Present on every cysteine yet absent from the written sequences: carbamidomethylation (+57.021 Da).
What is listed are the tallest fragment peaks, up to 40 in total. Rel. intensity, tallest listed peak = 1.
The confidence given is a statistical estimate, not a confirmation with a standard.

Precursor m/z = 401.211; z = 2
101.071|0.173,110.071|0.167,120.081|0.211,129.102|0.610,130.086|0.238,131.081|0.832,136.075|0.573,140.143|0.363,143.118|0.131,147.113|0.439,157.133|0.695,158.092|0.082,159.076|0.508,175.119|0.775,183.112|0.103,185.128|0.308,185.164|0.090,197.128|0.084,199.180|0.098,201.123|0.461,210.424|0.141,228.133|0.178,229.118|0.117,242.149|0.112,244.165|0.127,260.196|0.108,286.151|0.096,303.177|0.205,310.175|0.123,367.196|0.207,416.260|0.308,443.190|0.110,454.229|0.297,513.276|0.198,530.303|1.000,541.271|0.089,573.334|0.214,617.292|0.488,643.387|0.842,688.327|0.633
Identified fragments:
* 147.113 = y1
* 310.175 = y2
* 367.196 = y3
* 454.229 = y4
* 617.292 = y5
* 688.327 = y6
* 185.128 = b2
* 129.102 = y1-H2O
* 130.086 = y1-NH3
* 157.133 = a2
* 136.075 = imm Y
Putative peptide: IAYSGYK - confident
PTMs: none | Chemical formula: C38H56N8O11 | Theoretical neutral mass: 800.4069 Da | Bonds covered: 6 of 6 | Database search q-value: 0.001 | Protein: Neprilysin-like (LOC116290885, A0A6P8HBR9) | Observed mass: 800.407 Da | Stretches of unproven order: none

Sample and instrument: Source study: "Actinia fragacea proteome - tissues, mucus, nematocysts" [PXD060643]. The sample material stems from Actinia fragacea. Sample conditions: material: nematocysts; extract: SDT buffer protein extract, trypsin digest. Protease: trypsin. What were the spectra measured on? Q Exactive HF.